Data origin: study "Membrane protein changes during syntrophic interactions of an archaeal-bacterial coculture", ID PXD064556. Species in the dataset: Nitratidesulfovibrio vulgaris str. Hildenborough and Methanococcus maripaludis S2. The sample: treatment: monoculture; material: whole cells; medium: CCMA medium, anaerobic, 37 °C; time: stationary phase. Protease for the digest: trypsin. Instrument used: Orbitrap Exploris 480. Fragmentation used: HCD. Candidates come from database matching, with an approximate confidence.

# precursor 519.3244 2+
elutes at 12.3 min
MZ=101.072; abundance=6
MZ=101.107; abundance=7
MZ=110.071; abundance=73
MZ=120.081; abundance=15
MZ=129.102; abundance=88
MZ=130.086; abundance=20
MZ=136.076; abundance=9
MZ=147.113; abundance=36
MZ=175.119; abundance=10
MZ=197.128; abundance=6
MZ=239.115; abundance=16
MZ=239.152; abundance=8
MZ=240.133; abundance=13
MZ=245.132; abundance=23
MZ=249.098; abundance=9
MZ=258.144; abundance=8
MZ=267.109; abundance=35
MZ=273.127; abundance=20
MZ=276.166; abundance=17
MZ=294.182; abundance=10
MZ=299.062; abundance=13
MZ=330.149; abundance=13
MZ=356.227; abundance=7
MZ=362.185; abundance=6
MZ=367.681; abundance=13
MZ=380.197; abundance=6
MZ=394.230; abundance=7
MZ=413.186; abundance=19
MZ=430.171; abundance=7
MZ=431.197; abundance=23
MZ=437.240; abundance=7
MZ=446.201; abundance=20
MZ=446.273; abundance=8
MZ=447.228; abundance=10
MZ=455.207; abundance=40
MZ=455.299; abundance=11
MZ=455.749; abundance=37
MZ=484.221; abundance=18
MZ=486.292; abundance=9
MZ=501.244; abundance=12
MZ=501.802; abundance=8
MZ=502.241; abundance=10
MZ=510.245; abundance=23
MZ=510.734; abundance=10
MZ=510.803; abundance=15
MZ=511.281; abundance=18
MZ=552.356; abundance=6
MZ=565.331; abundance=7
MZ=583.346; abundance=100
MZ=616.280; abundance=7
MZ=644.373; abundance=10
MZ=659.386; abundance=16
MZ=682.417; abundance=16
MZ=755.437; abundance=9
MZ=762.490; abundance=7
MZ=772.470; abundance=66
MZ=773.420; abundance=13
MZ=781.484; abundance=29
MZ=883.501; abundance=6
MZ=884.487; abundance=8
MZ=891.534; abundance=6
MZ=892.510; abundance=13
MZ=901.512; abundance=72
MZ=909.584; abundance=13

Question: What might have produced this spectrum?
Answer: KQVVPPLEK
Certainty: 99%
Lower-ranked matches: none found

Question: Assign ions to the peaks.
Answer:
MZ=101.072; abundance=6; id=Imm-Q
MZ=101.107; abundance=7; id=a_1
MZ=110.071; abundance=73; id=?
MZ=120.081; abundance=15; id=?
MZ=129.102; abundance=88; id=y_1-H2O
MZ=130.086; abundance=20; id=y_1-NH3
MZ=136.076; abundance=9; id=?
MZ=147.113; abundance=36; id=y_1
MZ=175.119; abundance=10; id=?
MZ=197.128; abundance=6; id=?
MZ=239.115; abundance=16; id=?
MZ=239.152; abundance=8; id=b_2-H2O
MZ=240.133; abundance=13; id=b_2-NH3
MZ=245.132; abundance=23; id=?
MZ=249.098; abundance=9; id=?
MZ=258.144; abundance=8; id=y_2-H2O
MZ=267.109; abundance=35; id=?
MZ=273.127; abundance=20; id=?
MZ=276.166; abundance=17; id=?
MZ=294.182; abundance=10; id=internal VPP
MZ=299.062; abundance=13; id=?
MZ=330.149; abundance=13; id=?
MZ=356.227; abundance=7; id=b_3
MZ=362.185; abundance=6; id=?
MZ=367.681; abundance=13; id=?
MZ=380.197; abundance=6; id=?
MZ=394.230; abundance=7; id=?
MZ=413.186; abundance=19; id=?
MZ=430.171; abundance=7; id=?
MZ=431.197; abundance=23; id=?
MZ=437.240; abundance=7; id=internal PPLE
MZ=446.201; abundance=20; id=?
MZ=446.273; abundance=8; id=b_8++
MZ=447.228; abundance=10; id=?
MZ=455.207; abundance=40; id=?
MZ=455.299; abundance=11; id=b_4
MZ=455.749; abundance=37; id=?
MZ=484.221; abundance=18; id=?
MZ=486.292; abundance=9; id=y_4
MZ=501.244; abundance=12; id=?
MZ=501.802; abundance=8; id=?
MZ=502.241; abundance=10; id=?
MZ=510.245; abundance=23; id=?
MZ=510.734; abundance=10; id=?
MZ=510.803; abundance=15; id=p-NH3++
MZ=511.281; abundance=18; id=?
MZ=552.356; abundance=6; id=b_5
MZ=565.331; abundance=7; id=y_5-H2O
MZ=583.346; abundance=100; id=y_5
MZ=616.280; abundance=7; id=?
MZ=644.373; abundance=10; id=?
MZ=659.386; abundance=16; id=?
MZ=682.417; abundance=16; id=y_6
MZ=755.437; abundance=9; id=?
MZ=762.490; abundance=7; id=b_7
MZ=772.470; abundance=66; id=?
MZ=773.420; abundance=13; id=?
MZ=781.484; abundance=29; id=y_7
MZ=883.501; abundance=6; id=?
MZ=884.487; abundance=8; id=?
MZ=891.534; abundance=6; id=b_8
MZ=892.510; abundance=13; id=y_8-NH3
MZ=901.512; abundance=72; id=?
MZ=909.584; abundance=13; id=?

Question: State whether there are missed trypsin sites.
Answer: The peptide has 1, after K1.

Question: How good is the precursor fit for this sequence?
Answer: The calculated m/z is 519.3213, so the error is +5.9 ppm.